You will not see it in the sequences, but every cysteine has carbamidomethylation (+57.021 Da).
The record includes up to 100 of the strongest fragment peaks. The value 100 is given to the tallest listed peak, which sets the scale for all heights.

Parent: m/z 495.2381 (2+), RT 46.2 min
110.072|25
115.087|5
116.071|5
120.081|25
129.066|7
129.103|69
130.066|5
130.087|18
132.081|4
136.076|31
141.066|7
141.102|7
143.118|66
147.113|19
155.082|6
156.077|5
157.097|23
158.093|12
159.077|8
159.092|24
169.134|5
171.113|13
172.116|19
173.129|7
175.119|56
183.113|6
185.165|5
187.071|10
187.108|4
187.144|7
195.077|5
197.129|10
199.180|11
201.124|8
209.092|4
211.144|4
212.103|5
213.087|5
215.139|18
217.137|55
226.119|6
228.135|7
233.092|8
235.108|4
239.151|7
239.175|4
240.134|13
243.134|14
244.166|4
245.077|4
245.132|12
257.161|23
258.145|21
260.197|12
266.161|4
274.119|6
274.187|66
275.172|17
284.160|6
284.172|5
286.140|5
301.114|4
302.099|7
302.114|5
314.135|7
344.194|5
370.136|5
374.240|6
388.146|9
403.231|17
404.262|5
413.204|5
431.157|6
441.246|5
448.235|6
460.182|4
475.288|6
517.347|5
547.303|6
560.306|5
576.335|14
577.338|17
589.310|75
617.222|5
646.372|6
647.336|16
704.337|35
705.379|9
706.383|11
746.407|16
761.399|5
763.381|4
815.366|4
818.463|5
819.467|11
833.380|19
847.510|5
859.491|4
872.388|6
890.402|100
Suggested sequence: VGEDWEVR, probability 0.99
Mods: none
Formula: C43H64N12O15
Precursor mass error: +0.2 ppm
Cleavages seen: 7 of 7
Protein: MFLJ00088 protein (Ganc, Q5DU67)
Organism: Mus musculus
Neutral mass: 988.462 Da
Peak assignments:
- 890.402: y7
- 589.310: y4
- 129.103: a2
- 274.187: y2
- 175.119: y1
- 704.337: y5
- 159.092: W immonium
- 257.161: y2-NH3
- 157.097: b2
- 258.145: a3
- 833.380: y6
- 403.231: y3
- 158.093: y1-NH3
- 187.071: internal-GE
- 159.077: internal-GE-CO
- 302.099: internal-GED
- 431.157: internal-EDW
- 274.119: internal-DW-CO
- 872.388: y7-H2O
- 286.140: b3
- 302.114: internal-DW
- 245.077: internal-ED
- 815.366: b7
Probably mixed in: GLLETTVQK [z=2] - y1 147.113, b2 171.113, y2 275.172, y3 374.240, y4 475.288, y5 576.335, y6 705.379, y7 818.463

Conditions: Sample source (organism): Mus musculus. Proteomic comparison of isolated lung alveolar type 2 cells from postnatal day 21 mice. Mice carry the surfactant protein C I73T knock-in mutation, with or without AT2-specific Emc3 deletion, and are compared with controls. The aim is to see how Emc3 loss changes the proteome altered by the mutation. Peptides were generated by digestion with trypsin. Instrument: Q Exactive HF (fragmentation by HCD).